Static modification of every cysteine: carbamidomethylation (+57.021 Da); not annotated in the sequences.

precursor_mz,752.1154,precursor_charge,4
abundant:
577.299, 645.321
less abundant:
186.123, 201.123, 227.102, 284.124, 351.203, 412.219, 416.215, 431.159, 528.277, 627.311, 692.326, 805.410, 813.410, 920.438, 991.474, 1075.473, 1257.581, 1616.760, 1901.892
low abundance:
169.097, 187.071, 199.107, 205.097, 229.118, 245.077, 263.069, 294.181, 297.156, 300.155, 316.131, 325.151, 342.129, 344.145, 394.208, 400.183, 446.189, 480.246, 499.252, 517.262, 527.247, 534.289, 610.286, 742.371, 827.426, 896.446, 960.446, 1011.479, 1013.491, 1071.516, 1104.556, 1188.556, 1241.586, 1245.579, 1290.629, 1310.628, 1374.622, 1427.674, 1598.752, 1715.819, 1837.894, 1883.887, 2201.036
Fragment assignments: int(PA) 169.097; int(GK) 186.123; int(GE) 187.071; int(PE-CO) 199.107; int(DL-CO) 201.123; int(PE) 227.102; int(DL) 229.118; int(M[+15.9949]D) 263.069; int(PEG) 284.124; y2+ 294.181; int(QPA) 297.156; int(LGE) 300.155; int(PAM[+15.9949]) 316.131; int(DPE) 342.129; int(DLD) 344.145; y3+ 351.203; int(NVGE) 400.183; int(PEGK) 412.219; b4+ 416.215; int(PAM[+15.9949]D) 431.159; int(TDTQ) 446.189; y4+ 480.246; b5-H2O+ 499.252; b5+ 517.262; y5+ 577.299; b6-H2O+ 627.311; b6+ 645.321; y6+ 692.326; b7+ 742.371; y7+ 805.410; b8+ 813.410; b9-CH4SO+ 896.446; y8+ 920.438; b9+ 960.446; y9+ 991.474; b10-CH4SO+ 1011.479; b10+ 1075.473; y10+ 1104.556; b11+ 1188.556; b12+ 1245.579; y12+ 1290.629; b13-CH4SO+ 1310.628; b13+ 1374.622; b15-H2O+ 1598.752; b15+ 1616.760; b16+ 1715.819; b18-CH4SO+ 1837.894; b18-H2O+ 1883.887; b18+ 1901.892; b21+ 2201.036
Candidates:
  KATDTQPAM[+15.9949]DLGEKNVGELADLDPEGKF, probability 0.99
PTMs: oxidation on M9
Precursor mass error: -0.3 ppm
Bond coverage: 21 of 27
Source protein: Probable arginine kinase ZC434.8 (ZC434.8, Q27535)
Organism: Caenorhabditis elegans

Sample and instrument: The biological material was derived from Caenorhabditis elegans. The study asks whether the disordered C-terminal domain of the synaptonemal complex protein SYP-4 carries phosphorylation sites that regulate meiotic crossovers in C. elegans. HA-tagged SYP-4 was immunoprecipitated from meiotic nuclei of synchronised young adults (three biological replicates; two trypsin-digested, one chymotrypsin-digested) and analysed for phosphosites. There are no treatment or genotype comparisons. Sample details: strain: syp-4::ha(ie29); gfp::cosa-1(meIs8); genotype: HA-tagged SYP-4, GFP-tagged COSA-1; material: meiotic nuclei from germline; time: young adult (48 hours after L1); medium: peptone-enriched nematode growth medium with E. coli OP50; treatment: bait: anti-HA antibody (SYP-4::HA); extract: anti-HA immunoprecipitation, in-gel digestion. Protease used: chymotrypsin.